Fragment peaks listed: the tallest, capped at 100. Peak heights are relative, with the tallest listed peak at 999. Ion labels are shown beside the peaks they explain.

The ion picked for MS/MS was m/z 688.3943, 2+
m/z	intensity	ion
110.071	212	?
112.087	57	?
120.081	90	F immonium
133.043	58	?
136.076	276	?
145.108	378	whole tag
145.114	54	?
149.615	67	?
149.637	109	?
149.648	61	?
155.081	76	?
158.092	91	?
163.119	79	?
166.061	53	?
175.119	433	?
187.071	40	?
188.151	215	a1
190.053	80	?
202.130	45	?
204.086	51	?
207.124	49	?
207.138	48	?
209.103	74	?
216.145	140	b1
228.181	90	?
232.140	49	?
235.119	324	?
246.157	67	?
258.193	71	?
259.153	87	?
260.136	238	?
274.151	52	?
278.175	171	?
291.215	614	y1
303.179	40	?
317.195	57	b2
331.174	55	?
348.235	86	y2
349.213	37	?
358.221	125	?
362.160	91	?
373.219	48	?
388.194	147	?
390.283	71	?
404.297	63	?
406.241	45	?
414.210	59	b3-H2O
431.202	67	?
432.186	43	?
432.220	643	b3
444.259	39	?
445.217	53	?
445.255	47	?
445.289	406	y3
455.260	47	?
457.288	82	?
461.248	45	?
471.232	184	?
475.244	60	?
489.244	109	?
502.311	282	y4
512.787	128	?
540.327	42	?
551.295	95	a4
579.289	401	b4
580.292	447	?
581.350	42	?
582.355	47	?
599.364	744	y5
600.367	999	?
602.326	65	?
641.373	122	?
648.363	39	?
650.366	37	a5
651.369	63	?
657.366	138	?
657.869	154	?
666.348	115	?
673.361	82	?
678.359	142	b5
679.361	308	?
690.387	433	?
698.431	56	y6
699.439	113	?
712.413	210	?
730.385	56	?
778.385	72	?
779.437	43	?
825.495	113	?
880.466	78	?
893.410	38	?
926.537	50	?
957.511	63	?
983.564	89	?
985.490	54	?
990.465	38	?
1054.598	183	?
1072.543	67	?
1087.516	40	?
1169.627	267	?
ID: [iTRAQ4plex]-ATDFVVPGPGK[iTRAQ4plex] [confident]
Modifications: an iTRAQ 4-plex tag on the N-terminus and an iTRAQ 4-plex tag on K11
Theoretical neutral mass: 1374.7751 Da
Intensity explained: 32%
Protein's organism: Mus musculus
Order taken from the database: none

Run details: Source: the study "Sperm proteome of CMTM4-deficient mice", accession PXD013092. The sample was sourced from Mus musculus. Recorded for this sample: material: sperm; itraq mix: Cmtm4 knockout and wild type. Protease for the digest: trypsin. Acquired on Q Exactive.